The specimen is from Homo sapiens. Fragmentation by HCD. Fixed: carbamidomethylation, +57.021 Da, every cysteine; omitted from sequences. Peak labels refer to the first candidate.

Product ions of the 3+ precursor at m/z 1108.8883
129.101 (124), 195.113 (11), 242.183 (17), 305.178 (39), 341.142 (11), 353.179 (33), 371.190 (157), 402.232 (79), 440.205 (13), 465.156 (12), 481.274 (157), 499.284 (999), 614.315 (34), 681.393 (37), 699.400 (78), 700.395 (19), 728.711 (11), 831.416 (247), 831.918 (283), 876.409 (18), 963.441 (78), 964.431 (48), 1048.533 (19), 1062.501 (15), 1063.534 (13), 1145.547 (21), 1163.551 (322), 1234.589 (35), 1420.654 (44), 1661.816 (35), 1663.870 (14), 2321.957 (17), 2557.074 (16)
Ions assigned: 129.10: y1-18; 195.11: PP internal; 242.18: KL internal; 305.18: y3; 353.18: PPSA internal; 402.23: y4; 465.16: SFDD internal; 481.27: y5-18; 499.28: y5; 614.32: y6; 831.42: y16(2+); 831.92: y16(2+) 13C; 876.41: y8; 963.44: y9; 1062.50: y10; 1145.55: y11-18; 1163.55: y11; 1234.59: y12; 1420.65: y14; 1661.82: y16
Top candidate: QPM(ox)INLYTDRETGKLKGEATVSFDDPPSAK
Assignment confidence: 90%
Other contenders: none found
Modified residues: oxidation on M3; Cleavages seen: 11 of 29; Order not shown by the fragments: Q1-K14, L15-K16, G17-E18, F23-D24, S28-K30